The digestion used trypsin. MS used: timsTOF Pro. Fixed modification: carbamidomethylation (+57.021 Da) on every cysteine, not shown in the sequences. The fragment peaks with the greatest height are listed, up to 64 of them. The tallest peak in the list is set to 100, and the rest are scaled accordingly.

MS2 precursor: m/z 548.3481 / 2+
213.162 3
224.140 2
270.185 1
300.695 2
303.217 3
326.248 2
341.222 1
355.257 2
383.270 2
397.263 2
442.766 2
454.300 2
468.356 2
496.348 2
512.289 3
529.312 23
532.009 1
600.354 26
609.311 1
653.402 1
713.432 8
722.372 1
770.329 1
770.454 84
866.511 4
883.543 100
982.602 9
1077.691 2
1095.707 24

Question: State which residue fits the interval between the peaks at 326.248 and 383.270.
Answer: The gap amounts to 57.022; the matching residue is glycine (G) at residue mass 57.021.

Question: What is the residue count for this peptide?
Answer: 10 residues.

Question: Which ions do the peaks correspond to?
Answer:
303.217,y2
529.312,y4
600.354,y5
713.432,y6
770.454,y7
883.543,y8
982.602,y9
213.162,b2
326.248,b3
383.270,b4
496.348,b5
512.289,y4-NH3
866.511,y8-NH3
468.356,a5
270.185,int VLG

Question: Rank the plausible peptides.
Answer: LVLGLAPEKR, 99%

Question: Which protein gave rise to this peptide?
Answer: Uncharacterized protein (L914_01348, W2P3P9), residues 187 to 196 (shared; other genes: 3).

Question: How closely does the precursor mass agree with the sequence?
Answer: Error +0.4 ppm vs. calculated m/z 548.3479.